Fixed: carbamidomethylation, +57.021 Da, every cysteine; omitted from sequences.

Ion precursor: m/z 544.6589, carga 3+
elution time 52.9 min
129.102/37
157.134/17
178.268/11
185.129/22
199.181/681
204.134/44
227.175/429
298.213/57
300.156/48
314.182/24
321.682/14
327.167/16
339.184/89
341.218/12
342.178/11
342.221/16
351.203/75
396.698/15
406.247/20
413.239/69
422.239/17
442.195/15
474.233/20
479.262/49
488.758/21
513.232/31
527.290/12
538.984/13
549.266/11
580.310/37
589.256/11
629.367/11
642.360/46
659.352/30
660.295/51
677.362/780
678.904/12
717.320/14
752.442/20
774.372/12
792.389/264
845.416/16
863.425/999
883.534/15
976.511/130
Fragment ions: y5++ at 321.682, y4-H2O at 527.290, precursor-NH3+++ at 538.984, y10++ at 629.367, y5 at 642.360, y11++ at 678.904, y12++ at 752.442, y7 at 883.534
Best match: KFVNFILKPQLER
Assignment confidence: 90%
Modified residues: none
Molecular formula: C78H126N20O18
Calculated monoisotopic mass: 1630.9559 Da
Explained intensity: 3%
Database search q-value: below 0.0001
Organism: Mus musculus
Residues the ladder does not order: N4-I6, L7-K8, P9-R13
Probably mixed in: LLADPTGAFGK [z=2] - y2 at 204.134, b2 at 227.175, b3 at 298.213, y3 at 351.203, b4 at 413.239, y4 at 422.239, y5 at 479.262, y6 at 580.310, y7 at 677.362, y8 at 792.389, y9 at 863.425, y10 at 976.511

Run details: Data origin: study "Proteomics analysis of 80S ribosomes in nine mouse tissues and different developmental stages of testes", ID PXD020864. The sample is from Mus musculus. Sample details: material: kidney; time: adult; extract: 80S ribosome (monosome) proteins. Digestion: trypsin. The measurements used Orbitrap Fusion Lumos as the mass spectrometer and HCD for fragmentation.